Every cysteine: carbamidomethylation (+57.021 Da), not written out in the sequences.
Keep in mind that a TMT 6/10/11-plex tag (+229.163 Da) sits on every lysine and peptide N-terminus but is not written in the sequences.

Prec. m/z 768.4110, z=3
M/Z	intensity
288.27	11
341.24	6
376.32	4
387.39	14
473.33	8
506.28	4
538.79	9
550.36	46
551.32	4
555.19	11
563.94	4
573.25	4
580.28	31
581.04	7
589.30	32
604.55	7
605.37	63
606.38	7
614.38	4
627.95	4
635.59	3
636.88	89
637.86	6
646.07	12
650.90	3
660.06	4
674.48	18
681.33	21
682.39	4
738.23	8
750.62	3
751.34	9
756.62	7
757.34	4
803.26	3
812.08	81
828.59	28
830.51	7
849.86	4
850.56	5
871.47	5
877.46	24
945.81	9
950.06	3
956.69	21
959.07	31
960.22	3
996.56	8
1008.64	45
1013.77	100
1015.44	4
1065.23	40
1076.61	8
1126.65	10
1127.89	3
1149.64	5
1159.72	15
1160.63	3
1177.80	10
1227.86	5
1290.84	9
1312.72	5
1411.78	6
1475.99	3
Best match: YLVPQDMTIGQFMYVIR
Confidence in the match: very high
Mods: only the fixed ones
Theoretical neutral mass: 2302.2057 Da
Intensity explained: 86%
Source protein: Autophagy-related protein (PAPYR_1230, A0ABQ8UZ53)
Protein's organism: Paratrimastix pyriformis
Measured neutral mass: 2302.211 Da
Order not shown by the fragments: Y1-L2, P4-Q5
Ions assigned: [(288.27, "y2"), (387.39, "y3"), (473.33, "b6²⁺"), (506.28, "b2"), (550.36, "y4"), (551.32, "y4+i"), (563.94, "y9²⁺"), (580.28, "b8-H2O²⁺"), (589.30, "b8²⁺"), (605.37, "b3"), (606.38, "b3+i"), (614.38, "y10²⁺"), (636.88, "b9-H2O²⁺"), (646.07, "b9²⁺"), (674.48, "b10²⁺ or a4"), (681.33, "y5"), (682.39, "y5+i"), (803.26, "b12-H2O²⁺"), (812.08, "b12²⁺"), (828.59, "y6"), (830.51, "b5"), (877.46, "b13²⁺"), (945.81, "b6"), (950.06, "b14-H2O²⁺"), (956.69, "y7"), (959.07, "b14²⁺"), (996.56, "y8-NH3"), (1008.64, "b15²⁺"), (1013.77, "y8"), (1065.23, "b16²⁺"), (1076.61, "b7"), (1126.65, "y9"), (1159.72, "b8-H2O"), (1160.63, "b8-H2O+i"), (1177.80, "b8"), (1227.86, "y10"), (1290.84, "b9"), (1475.99, "b11")]

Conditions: This one is from Paratrimastix pyriformis. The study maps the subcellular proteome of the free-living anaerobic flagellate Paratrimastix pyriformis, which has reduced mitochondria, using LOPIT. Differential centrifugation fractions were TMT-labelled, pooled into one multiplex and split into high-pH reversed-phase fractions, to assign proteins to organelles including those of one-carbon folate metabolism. Sample conditions: material: cells; tmt channels: differential centrifugation subcellular fractions (LOPIT). Protein cleavage by trypsin. Spectra were acquired by CID fragmentation; the instrument was Orbitrap Fusion. Low-resolution MS/MS; allow 0.5 m/z on fragment masses.